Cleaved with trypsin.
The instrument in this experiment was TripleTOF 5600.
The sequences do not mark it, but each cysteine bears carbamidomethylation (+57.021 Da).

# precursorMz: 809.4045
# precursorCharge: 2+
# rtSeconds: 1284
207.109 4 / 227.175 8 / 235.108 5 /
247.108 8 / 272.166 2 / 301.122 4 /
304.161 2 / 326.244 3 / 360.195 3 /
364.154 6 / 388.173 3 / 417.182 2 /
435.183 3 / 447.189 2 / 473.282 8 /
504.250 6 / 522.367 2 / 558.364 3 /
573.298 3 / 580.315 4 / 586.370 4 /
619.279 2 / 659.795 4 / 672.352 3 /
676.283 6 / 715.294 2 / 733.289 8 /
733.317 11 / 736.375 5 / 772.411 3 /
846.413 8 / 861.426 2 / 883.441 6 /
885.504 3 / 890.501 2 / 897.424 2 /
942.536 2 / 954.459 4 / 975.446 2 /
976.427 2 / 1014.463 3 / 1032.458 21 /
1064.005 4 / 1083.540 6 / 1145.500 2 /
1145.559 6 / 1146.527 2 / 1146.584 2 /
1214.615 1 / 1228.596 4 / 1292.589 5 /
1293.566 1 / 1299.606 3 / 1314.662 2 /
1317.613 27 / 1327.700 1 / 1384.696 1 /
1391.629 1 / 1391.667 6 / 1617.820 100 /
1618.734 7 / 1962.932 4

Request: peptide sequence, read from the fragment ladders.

The neutral mass is 1616.794 Da for the 2+ precursor at m/z 809.4045.

y series (read from the C-terminus; start 19.018, water plus a proton):
y2 304.161: +285.143 = perhaps E + R, or V + W (order unknown)
y4 504.250: +200.089 = perhaps A + E (order unknown)
y5 619.279: +115.029 = D
y6 676.283: +57.004 = G
y7 733.317: +57.034 = G
y9 975.446: +242.129 = perhaps E + L/I, or K + N (order unknown)
y10 1032.458: +57.012 = G
y11 1145.559: +113.101 = L/I
y12 1292.589: +147.030 = M(+15.99)
Last y ion to MH+: 325.21 = an unassigned stretch

The b ladder begins at 1.007 (a proton) and is read from the N-terminus:
b2 227.175: +226.168 = perhaps L/I + L/I
b3 326.244: +99.069 = V
b4 473.282: +147.038 = M(+15.99)
b5 586.370: +113.088 = L/I
b? 885.504: +299.134 = an unassigned stretch
b? 942.536: +57.032 = G
b? 1314.662: +372.126 = an unassigned stretch
Taking water and the last b ion from MH+ leaves 285.13 = perhaps E + R, or V + W (order unknown)

Combined: [226.168]VM[Oxidation]LG[242.129]GGD[200.089][285.143]. These steps give only the mass of each gap. L = Leu or Ile.

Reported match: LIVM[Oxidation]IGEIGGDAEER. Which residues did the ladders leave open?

226.168 = LI (calculated 226.168)
242.129 = EI (calculated 242.127)
200.089 = AE (calculated 200.080)
285.143 = ER (calculated 285.144)
Peptide mass: 1616.808 Da (calculated).

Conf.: 0.90
Peak labels: 227.18 -> b2; 304.16 -> y2; 326.24 -> b3; 360.20 -> int IVM[Oxidation]; 473.28 -> b4; 504.25 -> y4; 522.37 -> b5-64; 586.37 -> b5; 619.28 -> y5; 676.28 -> y6; 715.29 -> y7-18; 733.32 -> y7; 885.50 -> b8; 942.54 -> b9; 975.45 -> y9; 1014.46 -> y10-18; 1032.46 -> y10; 1145.56 -> y11; 1292.59 -> y12; 1314.66 -> b13; 1391.63 -> y13; 1617.82 -> precursor